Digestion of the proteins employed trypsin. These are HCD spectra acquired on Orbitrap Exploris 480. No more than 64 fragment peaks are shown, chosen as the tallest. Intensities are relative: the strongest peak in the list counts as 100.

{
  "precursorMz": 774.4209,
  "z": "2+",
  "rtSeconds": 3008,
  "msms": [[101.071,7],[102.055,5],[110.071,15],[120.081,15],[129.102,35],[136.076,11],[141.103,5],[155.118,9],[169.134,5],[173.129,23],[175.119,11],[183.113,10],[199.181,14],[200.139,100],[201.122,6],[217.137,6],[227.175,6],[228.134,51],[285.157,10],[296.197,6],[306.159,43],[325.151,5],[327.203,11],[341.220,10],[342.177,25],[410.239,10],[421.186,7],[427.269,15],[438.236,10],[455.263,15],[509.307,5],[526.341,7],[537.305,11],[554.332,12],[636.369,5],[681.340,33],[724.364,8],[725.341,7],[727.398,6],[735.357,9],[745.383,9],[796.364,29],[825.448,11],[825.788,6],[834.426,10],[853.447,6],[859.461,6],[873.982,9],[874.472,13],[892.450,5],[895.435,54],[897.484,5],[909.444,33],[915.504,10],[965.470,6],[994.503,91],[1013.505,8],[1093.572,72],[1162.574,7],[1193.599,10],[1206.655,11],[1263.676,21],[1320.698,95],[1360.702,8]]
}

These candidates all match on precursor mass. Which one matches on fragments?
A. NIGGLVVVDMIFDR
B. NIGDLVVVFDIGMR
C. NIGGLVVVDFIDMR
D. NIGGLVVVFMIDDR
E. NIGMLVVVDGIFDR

Choice C, NIGGLVVVDFIDMR. b and y ions that find a matching peak: 14 for A, 6 for B, 16 for C, 13 for D and 5 for E.

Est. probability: 0.99
Identified fragments: 200.139 is a2 | 1320.698 is y12 | 994.503 is y8 | 1093.572 is y9 | 895.435 is y7 | 228.134 is b2 | 306.159 is y2 | 681.340 is y5 | 796.364 is y6 | 342.177 is b4 | 1263.676 is y11 | 120.081 is immonium F | 455.263 is b5 | 427.269 is a5 | 554.332 is b6 | 537.305 is b6-NH3 | 327.203 is int(GGLV) | 1206.655 is y10 | 175.119 is y1 | 438.236 is b5-NH3 | 285.157 is b3 | 421.186 is y3 | 325.151 is b4-NH3 | 636.369 is b7-NH3
Probable second peptide in the scan: IINMSSVIGLVGNIGQANYAASK [z=3] - 227.175 is b2 | 341.220 is b3 | 724.364 is y7 | 909.444 is y9 | 1193.599 is y12